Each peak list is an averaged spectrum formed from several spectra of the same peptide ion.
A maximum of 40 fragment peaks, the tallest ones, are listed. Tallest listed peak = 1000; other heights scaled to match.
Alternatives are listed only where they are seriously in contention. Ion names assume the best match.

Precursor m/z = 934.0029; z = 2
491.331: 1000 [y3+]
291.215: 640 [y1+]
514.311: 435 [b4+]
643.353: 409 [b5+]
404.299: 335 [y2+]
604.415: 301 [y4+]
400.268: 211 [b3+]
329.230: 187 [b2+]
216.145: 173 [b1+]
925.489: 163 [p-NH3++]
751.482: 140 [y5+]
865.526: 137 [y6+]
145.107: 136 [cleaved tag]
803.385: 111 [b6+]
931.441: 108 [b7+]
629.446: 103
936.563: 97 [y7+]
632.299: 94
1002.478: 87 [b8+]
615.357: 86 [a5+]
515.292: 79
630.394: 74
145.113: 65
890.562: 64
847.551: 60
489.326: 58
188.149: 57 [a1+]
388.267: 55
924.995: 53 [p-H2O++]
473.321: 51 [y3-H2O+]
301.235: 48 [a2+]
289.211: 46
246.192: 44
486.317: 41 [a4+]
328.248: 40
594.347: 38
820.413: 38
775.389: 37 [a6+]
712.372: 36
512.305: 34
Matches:
#1 [+144.1021]-AIANEC[+57.0215]QANFISIK[+144.1021]	99%
Mods: an iTRAQ 4-plex tag on the N-terminus, carbamidomethylation on C6 and an iTRAQ 4-plex tag on K14
Chemical formula: C76[13C]6H135N21[15N]2O24S
Share of listed intensity explained: 84%
Order not shown by the fragments: none

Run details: The material is from Plasmodium falciparum. Fragmentation by HCD.